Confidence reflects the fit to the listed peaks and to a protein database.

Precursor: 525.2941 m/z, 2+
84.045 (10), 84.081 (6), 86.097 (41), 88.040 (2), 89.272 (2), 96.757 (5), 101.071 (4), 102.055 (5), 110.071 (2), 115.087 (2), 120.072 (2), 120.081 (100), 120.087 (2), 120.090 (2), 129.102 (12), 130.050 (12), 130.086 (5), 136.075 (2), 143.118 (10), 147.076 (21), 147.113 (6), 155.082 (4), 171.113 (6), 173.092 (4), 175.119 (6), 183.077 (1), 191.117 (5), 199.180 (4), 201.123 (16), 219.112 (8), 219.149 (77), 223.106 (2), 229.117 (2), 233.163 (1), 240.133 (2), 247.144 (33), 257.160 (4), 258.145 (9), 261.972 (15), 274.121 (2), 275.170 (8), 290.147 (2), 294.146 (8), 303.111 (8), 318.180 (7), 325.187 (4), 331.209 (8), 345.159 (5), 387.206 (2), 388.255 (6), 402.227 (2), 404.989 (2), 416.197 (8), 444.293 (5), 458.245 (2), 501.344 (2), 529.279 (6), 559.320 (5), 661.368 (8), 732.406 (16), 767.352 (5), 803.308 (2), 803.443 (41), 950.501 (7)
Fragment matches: [(120.08, "F immonium"), (219.15, "a2"), (86.10, "L/I immonium"), (803.44, "y7"), (247.14, "b2"), (732.41, "y6"), (129.10, "y1-H2O"), (84.05, "Q-NH3 immonium"), (258.15, "y2-NH3"), (416.20, "int. AAC(cam)L"), (303.11, "int. AAC(cam)"), (661.37, "y5"), (219.11, "int. FA"), (275.17, "y2"), (318.18, "b3"), (84.08, "K-NH3 immonium"), (388.26, "y3"), (147.11, "y1"), (191.12, "int. FA-CO"), (345.16, "int. AC(cam)L"), (130.09, "y1-NH3"), (257.16, "y2-H2O"), (101.07, "Q immonium"), (274.12, "int. C(cam)L"), (387.21, "int. C(cam)LL"), (402.23, "y7(2+)"), (290.15, "int. FAA"), (458.25, "int. AC(cam)LL"), (501.34, "y4")]
Top hit: VFAAC(cam)LLQK (99%)
PTMs: carbamidomethylation on C5 | Chemical formula: C48H80N12O12S | Monoisotopic mass: 1048.5739 Da | Neutral mass: 1048.574 Da | Order not shown by the fragments: V1-F2

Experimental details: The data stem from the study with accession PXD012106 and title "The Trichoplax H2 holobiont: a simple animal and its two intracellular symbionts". The analysed material came from Trichoplax sp. H2. The sample: material: whole animals. The proteins had been digested by trypsin. MS instrument: Q Exactive | fragmentation: HCD.